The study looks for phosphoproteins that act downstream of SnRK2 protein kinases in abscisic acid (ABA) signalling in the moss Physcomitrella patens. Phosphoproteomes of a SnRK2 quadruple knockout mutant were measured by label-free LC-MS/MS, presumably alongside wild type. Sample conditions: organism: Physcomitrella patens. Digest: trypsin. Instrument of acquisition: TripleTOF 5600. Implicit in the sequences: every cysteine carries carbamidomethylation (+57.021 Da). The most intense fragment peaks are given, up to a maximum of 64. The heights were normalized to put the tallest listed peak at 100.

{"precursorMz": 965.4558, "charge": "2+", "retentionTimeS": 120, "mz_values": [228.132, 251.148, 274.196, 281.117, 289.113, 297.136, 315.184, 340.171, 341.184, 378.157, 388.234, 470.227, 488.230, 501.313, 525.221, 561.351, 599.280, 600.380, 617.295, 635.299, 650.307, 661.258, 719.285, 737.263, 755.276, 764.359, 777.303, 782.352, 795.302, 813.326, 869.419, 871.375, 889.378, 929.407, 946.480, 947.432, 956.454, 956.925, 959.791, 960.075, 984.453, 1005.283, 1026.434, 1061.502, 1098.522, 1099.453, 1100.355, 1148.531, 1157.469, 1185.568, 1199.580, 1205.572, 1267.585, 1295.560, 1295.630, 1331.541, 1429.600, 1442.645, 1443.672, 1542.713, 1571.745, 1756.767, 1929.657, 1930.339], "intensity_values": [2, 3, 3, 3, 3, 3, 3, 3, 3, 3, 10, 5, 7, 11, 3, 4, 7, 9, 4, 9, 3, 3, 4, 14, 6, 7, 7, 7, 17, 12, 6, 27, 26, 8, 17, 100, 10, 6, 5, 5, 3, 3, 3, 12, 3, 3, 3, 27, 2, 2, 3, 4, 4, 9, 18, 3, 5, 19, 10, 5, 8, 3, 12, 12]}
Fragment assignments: 388.234 = y3 +NVR, 501.313 = y4 +L, 600.380 = y5 +V, 946.480 = y8 +CGE, 1061.502 = y9 +D, 1148.531 = y10 +S, 1295.630 = y11 +F, 1442.645 = y12 +F, 1571.745 = y13 +E, 488.230 = b5, 635.299 = b6 +F, 869.419 = b8 +FS, 1429.600 = b13, 341.184 = b4-H2O, 470.227 = b5-H2O, 617.295 = b6-H2O, 764.359 = b7-H2O, 956.454 = prec-H2O²⁺, 956.925 = prec-NH3²⁺
Rank 1: SGLTEFFSDCGEVLNVR - 99%
PTMs: only the fixed ones
Monoisotopic mass: 1928.8938 Da
Precursor mass error: +1.7 ppm
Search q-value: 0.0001
Precursor neutral mass: 1928.897 Da